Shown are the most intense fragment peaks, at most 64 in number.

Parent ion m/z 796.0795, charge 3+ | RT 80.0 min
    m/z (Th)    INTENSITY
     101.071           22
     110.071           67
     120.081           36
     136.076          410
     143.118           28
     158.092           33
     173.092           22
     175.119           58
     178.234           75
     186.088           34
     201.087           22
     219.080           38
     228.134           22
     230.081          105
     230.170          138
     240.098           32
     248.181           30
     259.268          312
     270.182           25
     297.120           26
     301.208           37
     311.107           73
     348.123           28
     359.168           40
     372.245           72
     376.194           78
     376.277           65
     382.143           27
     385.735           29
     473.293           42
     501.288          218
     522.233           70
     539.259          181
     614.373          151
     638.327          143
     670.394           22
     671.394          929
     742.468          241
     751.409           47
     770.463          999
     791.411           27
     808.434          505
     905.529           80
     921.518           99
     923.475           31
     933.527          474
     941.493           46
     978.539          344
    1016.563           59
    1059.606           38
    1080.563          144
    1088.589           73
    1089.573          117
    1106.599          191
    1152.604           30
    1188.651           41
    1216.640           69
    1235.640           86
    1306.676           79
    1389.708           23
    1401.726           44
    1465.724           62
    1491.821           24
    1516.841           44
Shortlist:
- [TMT6plex]-AAELGVYM[Oxidation]AEQGIGLVYGGSR, probability 0.99
Monoisotopic mass: 2385.2201 Da
Error: -1.5 ppm
Cleavages seen: 18 of 20
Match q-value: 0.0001
Annotation:
y1+ +R: 175.12
y4+ +GGS: 376.19
y5+ +Y: 539.26
y6+ +V: 638.33
y7+ +L: 751.41
y8+ +G: 808.43
y9+ +I: 921.52
y10+ +G: 978.54
y11+ +Q: 1106.60
y12+ +E: 1235.64
y13+ +A: 1306.68
b1+ +[TMT6plex]-A: 301.21
b2+ +A: 372.25
b3+ +E: 501.29
b4+ +L: 614.37
b5+ +G: 671.39
b6+ +V: 770.46
b7+ +Y: 933.53
b8+ +M[Oxidation]: 1080.56
b12+: 1465.72
y1-NH3+: 158.09
y4-NH3+: 359.17
y5-NH3+: 522.23
y8-NH3+: 791.41
y11-H2O+: 1088.59
y11-NH3+: 1089.57
y14-CH4SO+: 1389.71
b8-CH4SO+: 1016.56
b10-CH4SO+: 1216.64
b12-CH4SO+: 1401.73
a3+: 473.29
a6+: 742.47
a7+: 905.53
internal AE-CO: 173.09
internal QG: 186.09
internal AE: 201.09
internal M[Oxidation]A: 219.08
internal GIG: 228.13
internal LGV: 270.18
internal YM[Oxidation]: 311.11
internal M[Oxidation]AE: 348.12
internal YM[Oxidation]A: 382.14
imm(Q): 101.07
imm(Y): 136.08
cleaved tag: 230.17

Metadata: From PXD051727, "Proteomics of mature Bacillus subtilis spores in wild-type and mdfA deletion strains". The material is from Bacillus subtilis PY79. Sample conditions: strain: PY79; material: mature spores; extract: high pH reversed-phase peptide fraction; fraction: 4. The sample was digested using trypsin. Measured on Orbitrap Fusion.